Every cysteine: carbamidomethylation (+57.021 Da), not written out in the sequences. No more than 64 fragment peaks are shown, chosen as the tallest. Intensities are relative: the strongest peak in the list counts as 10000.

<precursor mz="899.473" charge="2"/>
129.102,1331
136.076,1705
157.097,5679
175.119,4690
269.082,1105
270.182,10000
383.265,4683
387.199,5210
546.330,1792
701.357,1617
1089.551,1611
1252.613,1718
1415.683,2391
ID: (+43.01)-LLIYYTSSLASGVPDR [0.90]
PTMs: carbamylation on the N-terminus
Elemental formula: C81H128N20O26
Bonds covered: 8 of 15
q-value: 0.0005
Organism: Rattus norvegicus
Fragment matches: 129.102 is a1; 136.076 is Imm-Y; 157.097 is b1; 175.119 is y1; 270.182 is b2; 383.265 is b3; 387.199 is y3; 546.330 is b4; 701.357 is y7; 1089.551 is y11; 1252.613 is y12; 1415.683 is y13

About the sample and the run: Sample origin: Rattus norvegicus. Experimental condition: method: nanoLC-MS/MS, data-dependent acquisition, label-free. Protein digestion was performed with trypsin.